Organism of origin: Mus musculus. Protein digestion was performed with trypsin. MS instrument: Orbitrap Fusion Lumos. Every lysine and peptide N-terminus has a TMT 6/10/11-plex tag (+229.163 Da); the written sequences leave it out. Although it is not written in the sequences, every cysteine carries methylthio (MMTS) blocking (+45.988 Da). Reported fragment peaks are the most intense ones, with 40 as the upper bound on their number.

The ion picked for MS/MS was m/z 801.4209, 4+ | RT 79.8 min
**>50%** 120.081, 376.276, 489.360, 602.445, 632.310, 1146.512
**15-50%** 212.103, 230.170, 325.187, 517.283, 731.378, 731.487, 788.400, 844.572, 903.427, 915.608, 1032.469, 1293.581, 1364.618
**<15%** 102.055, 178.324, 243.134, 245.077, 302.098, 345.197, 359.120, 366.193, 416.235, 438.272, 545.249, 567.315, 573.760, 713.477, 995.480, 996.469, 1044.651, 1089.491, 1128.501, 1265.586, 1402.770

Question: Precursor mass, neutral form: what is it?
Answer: That works out to 3201.654 Da: (m/z − 1.00728) × 4.

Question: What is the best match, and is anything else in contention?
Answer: DATN(deam)VGDEGGFAPNILENNEALELLK
Estimated confidence: 99%

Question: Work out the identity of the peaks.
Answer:
102.055  immonium E
120.081  immonium F
212.103  int. PN
230.170  whole tag
243.134  int. LE
245.077  int. DE
302.098  int. GDE
325.187  int. PNI
345.197  b1
359.120  int. GDEG
376.276  y1
416.235  b2
438.272  int. PNIL
489.360  y2
517.283  b3
567.315  int. PNILE
602.445  y3
632.310  b4
713.477  y4-H2O
731.378  b5
731.487  y4
788.400  b6
844.572  y5
903.427  b7
915.608  y6
1032.469  b8
1044.651  y7
1089.491  b9
1128.501  b10-H2O
1146.512  b10
1265.586  a11
1293.581  b11
1364.618  b12